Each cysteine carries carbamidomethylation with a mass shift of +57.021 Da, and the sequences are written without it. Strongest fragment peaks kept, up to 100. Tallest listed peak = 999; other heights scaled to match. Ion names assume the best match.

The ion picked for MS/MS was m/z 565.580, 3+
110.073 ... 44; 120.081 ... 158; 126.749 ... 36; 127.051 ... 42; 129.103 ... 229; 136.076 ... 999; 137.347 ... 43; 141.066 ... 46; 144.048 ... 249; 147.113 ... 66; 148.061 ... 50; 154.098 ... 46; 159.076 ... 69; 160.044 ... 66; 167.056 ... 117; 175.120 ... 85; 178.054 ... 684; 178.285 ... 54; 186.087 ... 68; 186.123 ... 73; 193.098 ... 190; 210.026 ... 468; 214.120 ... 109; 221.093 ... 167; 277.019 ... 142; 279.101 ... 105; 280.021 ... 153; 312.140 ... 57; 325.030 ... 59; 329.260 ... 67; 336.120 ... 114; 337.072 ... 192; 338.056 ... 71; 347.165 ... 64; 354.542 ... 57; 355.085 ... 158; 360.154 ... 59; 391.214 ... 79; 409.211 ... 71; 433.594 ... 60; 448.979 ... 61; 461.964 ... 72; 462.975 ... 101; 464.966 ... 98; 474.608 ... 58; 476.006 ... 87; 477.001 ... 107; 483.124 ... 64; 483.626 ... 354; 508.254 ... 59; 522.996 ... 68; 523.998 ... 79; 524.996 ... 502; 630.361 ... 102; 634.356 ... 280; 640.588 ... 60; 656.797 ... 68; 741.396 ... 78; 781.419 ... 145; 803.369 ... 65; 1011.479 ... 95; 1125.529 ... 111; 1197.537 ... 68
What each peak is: y1 +K = 147.113, y6 = 634.356, y7 +F = 781.419, y7++ = 391.214, y9 +DD = 1011.479, y10 +N = 1125.529, b2 +YG = 221.093, y1-H2O = 129.103, a2 = 193.098, int(GYD) = 336.120, int(GSQS) = 360.154, imm(F) = 120.081, imm(Y) = 136.076
Best match: YGYDANDDFGSQSKK (prob. 0.90)
PTMs: none | Chemical formula: C73H103N19O28 | Theoretical neutral mass: 1693.7220 Da | Intensity explained: 32% | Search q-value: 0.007 | Residues the ladder does not order: Y1-G2, Y3-A5, G10-K14

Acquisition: Organism(s): Arabidopsis thaliana. Two-week-old PRR9:PRR9-GFP seedlings, 5 h blue light; GFP-Trap immunoprecipitation, on-bead trypsin digestion; 20 cm EASY-Spray C18 nanoLC, 75 min gradient; Orbitrap Fusion Lumos DDA with HCD; Proteome Discoverer 2.4 with phosphorylation as variable modification. Recorded for this sample: genotype: PRR9:PRR9-GFP transgenic; material: seedlings; treatment: blue light 40 µmol m-2 s-1; time: 5 h blue light from ZT0 (ZT5); medium: MS medium with 3% sucrose; extract: GFP-Trap immunoprecipitation of PRR9-GFP, on-bead trypsin digest. Digestion of the proteins employed trypsin. Acquisition details: instrument Orbitrap Fusion Lumos, fragmentation HCD.